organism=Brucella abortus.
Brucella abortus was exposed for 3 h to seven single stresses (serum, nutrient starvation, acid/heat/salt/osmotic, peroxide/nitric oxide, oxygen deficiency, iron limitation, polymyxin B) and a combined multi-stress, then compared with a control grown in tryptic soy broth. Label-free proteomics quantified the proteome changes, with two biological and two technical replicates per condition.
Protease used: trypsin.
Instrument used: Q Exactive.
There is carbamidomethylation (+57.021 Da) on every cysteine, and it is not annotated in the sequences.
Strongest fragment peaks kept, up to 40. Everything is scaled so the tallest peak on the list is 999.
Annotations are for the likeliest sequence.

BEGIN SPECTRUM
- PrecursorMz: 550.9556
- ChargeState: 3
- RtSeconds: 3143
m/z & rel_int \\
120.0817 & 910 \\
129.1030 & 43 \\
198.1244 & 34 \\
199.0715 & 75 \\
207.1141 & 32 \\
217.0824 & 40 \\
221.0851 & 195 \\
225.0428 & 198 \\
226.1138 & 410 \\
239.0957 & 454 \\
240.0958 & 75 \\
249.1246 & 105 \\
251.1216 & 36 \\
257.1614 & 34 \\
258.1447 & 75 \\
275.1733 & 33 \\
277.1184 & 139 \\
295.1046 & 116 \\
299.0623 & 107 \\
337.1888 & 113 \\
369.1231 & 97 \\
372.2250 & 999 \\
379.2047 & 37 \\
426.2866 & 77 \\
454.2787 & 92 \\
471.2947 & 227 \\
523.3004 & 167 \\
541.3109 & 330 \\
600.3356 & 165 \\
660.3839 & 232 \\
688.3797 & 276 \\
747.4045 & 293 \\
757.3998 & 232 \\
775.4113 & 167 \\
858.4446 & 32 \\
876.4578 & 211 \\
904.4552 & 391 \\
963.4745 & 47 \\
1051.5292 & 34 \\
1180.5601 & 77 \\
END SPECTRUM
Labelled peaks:
y2 +QK: 275.1733
y3 +P: 372.2250
y4 +V: 471.2947
y5 +E: 600.3356
y6 +F: 747.4045
y7 +E: 876.4578
y8 +S: 963.4745
b4: 454.2787
b5 +S: 541.3109
b6 +F: 688.3797
b7 +S: 775.4113
b8 +E: 904.4552
b9 +F: 1051.5292
b10 +E: 1180.5601
y1-H2O: 129.1030
y2-H2O: 257.1614
y2-NH3: 258.1447
y7-H2O: 858.4446
b5-H2O: 523.3004
b7-H2O: 757.3998
b7-H2O^2: 379.2047
a4: 426.2866
a6: 660.3839
internal SE-H2O: 199.0715
internal SE: 217.0824
internal EF-CO: 249.1246
internal EF: 277.1184
F immonium: 120.0817
Candidate sequences: {"RPSISFSEFEVPQK": 0.99}
PTMs: none
Theoretical neutral mass: 1649.8413 Da
Precursor error: +2.2 ppm
Share of listed intensity explained: 75%
Bond coverage: 9 of 13
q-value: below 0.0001
Species: Brucella abortus
Precursor neutral mass: 1649.845 Da
Order taken from the database: R1-I4, Q13-K14